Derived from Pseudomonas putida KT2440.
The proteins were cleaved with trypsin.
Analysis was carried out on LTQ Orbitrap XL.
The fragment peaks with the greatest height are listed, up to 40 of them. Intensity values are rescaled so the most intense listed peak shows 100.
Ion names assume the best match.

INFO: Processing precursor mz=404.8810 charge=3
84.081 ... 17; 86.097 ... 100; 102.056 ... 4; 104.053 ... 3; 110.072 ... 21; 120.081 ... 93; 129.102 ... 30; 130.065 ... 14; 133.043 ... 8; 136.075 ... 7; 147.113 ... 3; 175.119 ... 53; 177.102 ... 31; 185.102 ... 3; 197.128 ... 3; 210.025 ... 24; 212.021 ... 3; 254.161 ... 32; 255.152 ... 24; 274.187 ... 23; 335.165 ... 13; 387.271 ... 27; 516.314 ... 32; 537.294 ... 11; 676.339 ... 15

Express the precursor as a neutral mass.
It is 1211.621 Da, since (m/z − 1.00728) × 3 gives that value.

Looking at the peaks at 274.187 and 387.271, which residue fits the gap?
They sit 113.084 apart, and that matches leucine or isoleucine (L/I) (residue mass 113.084).

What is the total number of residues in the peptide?
Length: 9 residues.

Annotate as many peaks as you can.
86.097: immonium L/I, 175.119: y1, 516.314: y4, 254.161: b2, 387.271: y3, 274.187: y2, 676.339: y5, 537.294: b4, 133.043: immonium C(cam), 102.056: immonium E

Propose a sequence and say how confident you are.
1. PRPWC(+57.02)EIVR | high